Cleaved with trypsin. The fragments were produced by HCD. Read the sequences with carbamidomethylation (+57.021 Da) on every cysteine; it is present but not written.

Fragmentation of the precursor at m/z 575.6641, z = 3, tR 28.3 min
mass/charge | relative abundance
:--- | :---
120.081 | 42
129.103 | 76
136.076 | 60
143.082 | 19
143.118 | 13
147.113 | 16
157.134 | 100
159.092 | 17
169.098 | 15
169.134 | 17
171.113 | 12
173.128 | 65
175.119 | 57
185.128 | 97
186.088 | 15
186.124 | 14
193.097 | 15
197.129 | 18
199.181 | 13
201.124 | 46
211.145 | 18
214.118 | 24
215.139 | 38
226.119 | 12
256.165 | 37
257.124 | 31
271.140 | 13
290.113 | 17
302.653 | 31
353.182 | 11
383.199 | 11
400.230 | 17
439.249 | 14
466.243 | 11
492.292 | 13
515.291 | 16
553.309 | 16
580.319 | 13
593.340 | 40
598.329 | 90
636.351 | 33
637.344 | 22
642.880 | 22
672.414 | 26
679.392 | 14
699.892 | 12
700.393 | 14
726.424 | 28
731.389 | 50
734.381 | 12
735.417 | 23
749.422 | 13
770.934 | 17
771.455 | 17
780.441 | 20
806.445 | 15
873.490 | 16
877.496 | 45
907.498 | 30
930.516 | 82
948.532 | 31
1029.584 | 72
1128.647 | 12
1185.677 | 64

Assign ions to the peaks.
a2 157.134
b2 185.128
y5 598.329
y8 930.516
y9 1029.584
y11 1185.677
y1 175.119
imm(F) 120.081
y11(2+) 593.340
b3 256.165
int(AAN) 257.124
y6 726.424
int(NV) 214.118
y14(2+) 735.417
y12(2+) 642.880
int(AA) 143.082
y3 400.230
y15(2+) 770.934
y7 873.490
y9(2+) 515.291
int(AN) 186.088
y16(2+) 806.445
y13(2+) 13C 700.393
int(NV-CO) 186.124
int(NVG) 271.140
int(PQ) 226.119
y10 1128.647
y13(2+) 699.892
y3-NH3 383.199

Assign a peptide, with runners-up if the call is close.
LAAANVGVVGFKPTPQR (99%)

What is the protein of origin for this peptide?
Fatty acid amide hydrolase 1 (EmuJ_000571900, A0A068Y558), residues 286 to 302.

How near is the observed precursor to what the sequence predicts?
Calc. m/z 575.6651, error -1.7 ppm.

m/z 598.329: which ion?
For m/z 598.329, the assignment is y5: the last 5 residues (PTPQR), charge 1+.

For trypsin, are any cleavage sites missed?
The peptide contains none.